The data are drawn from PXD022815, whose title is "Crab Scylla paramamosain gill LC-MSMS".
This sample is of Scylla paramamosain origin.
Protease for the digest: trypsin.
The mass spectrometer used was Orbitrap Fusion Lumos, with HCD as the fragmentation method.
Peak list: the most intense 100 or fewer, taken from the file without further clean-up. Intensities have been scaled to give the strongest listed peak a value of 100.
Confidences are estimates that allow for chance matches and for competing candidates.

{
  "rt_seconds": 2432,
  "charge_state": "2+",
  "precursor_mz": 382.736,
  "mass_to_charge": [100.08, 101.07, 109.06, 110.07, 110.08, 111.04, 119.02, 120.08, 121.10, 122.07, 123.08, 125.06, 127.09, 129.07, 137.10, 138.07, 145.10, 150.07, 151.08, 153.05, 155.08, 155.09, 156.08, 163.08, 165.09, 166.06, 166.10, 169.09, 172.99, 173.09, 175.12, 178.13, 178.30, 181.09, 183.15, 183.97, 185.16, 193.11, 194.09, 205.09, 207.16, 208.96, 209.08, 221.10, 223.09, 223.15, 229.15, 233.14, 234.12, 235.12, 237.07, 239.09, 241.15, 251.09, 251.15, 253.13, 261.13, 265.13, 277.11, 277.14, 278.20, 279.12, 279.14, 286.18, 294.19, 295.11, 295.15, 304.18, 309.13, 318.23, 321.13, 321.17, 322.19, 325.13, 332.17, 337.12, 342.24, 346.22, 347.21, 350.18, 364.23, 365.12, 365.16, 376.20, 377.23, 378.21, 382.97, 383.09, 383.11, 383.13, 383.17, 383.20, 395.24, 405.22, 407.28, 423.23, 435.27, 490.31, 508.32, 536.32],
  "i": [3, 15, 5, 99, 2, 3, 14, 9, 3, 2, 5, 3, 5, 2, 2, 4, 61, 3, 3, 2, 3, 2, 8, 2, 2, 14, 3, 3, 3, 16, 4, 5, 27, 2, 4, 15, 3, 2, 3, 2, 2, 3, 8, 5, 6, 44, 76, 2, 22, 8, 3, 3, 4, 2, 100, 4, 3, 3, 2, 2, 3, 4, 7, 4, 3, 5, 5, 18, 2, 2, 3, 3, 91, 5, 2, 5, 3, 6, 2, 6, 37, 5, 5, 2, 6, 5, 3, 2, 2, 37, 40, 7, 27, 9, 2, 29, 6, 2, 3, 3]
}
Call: TALHIPL, fair
Peak assignments: imm(H) (110.07) | a2 (145.10) | b2-H2O (155.08) | b2 (173.09) | y2 (229.15) | b3 (286.18) | internal ALH (322.19) | y3 (342.24) | internal LHI (364.23) | a4 (395.24) | b4-H2O (405.22) | b4 (423.23) | internal ALHI (435.27) | a5 (508.32) | b5 (536.32)